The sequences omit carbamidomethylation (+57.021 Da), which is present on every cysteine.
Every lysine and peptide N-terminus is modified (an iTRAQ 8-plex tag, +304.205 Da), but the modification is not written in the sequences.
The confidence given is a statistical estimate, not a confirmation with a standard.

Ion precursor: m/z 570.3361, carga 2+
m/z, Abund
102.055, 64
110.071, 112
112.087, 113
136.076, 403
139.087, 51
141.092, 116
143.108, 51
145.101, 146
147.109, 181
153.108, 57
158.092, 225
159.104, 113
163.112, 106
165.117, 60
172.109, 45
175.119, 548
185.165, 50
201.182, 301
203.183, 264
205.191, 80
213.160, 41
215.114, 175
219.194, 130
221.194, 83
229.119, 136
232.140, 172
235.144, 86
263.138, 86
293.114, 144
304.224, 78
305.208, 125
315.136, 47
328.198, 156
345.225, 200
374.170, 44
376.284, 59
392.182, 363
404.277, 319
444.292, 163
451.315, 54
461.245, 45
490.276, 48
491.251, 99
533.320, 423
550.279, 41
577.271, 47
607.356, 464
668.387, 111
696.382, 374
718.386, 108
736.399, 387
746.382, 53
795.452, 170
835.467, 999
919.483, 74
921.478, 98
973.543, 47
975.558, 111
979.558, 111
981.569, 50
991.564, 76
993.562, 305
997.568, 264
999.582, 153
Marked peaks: [(175.119, "y1+"), (232.140, "y2+"), (345.225, "y3+"), (444.292, "y4+"), (607.356, "y5+"), (736.399, "y6+"), (404.277, "b1+"), (533.320, "b2+"), (696.382, "b3+"), (795.452, "b4+"), (158.092, "y1-NH3+"), (215.114, "y2-NH3+"), (328.198, "y3-NH3+"), (718.386, "y6-H2O+"), (376.284, "a1+"), (668.387, "a3+"), (185.165, "internal VI-CO"), (213.160, "internal VI"), (235.144, "internal YV-CO"), (263.138, "internal YV"), (293.114, "internal EY"), (374.170, "internal EYV-H2O"), (392.182, "internal EYV"), (102.055, "imm E"), (112.087, "imm R-NH3"), (136.076, "imm Y")]
Leading candidate: VEYVIGR
Estimated probability: 0.99
PTMs: only the fixed ones
Precursor error: -6.7 ppm
Share of listed intensity explained: 52%
Bond coverage: 6 of 6
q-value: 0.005
Observed mass: 1138.658 Da
Stretches of unproven order: none

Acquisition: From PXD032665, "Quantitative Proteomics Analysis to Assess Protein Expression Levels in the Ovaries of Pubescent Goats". Sampled organism(s): Capra hircus. Conditions of this sample: strain: Anhui white goat; material: ovary; itraq mix: prepubertal and pubertal ovaries. Proteolysis was carried out with trypsin. Data acquired on Q Exactive HF.